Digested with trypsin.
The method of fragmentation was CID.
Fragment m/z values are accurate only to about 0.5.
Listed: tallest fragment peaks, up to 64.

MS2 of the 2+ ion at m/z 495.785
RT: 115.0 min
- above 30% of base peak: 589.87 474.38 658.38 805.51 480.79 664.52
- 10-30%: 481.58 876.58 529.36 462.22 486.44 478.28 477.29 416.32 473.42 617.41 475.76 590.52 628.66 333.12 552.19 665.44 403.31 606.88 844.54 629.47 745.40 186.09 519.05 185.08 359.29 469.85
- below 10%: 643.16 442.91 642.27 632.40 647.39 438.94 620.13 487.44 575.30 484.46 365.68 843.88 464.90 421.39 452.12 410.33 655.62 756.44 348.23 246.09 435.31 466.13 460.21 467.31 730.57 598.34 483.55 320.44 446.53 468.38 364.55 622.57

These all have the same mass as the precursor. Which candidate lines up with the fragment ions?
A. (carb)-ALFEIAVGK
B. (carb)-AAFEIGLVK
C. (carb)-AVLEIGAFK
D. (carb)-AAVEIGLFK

Choice B ((carb)-AAFEIGLVK).

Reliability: fairly high, 85%
Matched peaks: 186.09 is b2 | 246.09 is y2 | 333.12 is b3 | 359.29 is y3 | 403.31 is y7²⁺ | 416.32 is y4 | 438.94 is y8²⁺ | 462.22 is b4 | 529.36 is y5 | 575.30 is b5 | 632.40 is b6 | 658.38 is y6 | 745.40 is b7 | 805.51 is y7 | 844.54 is b8 | 876.58 is y8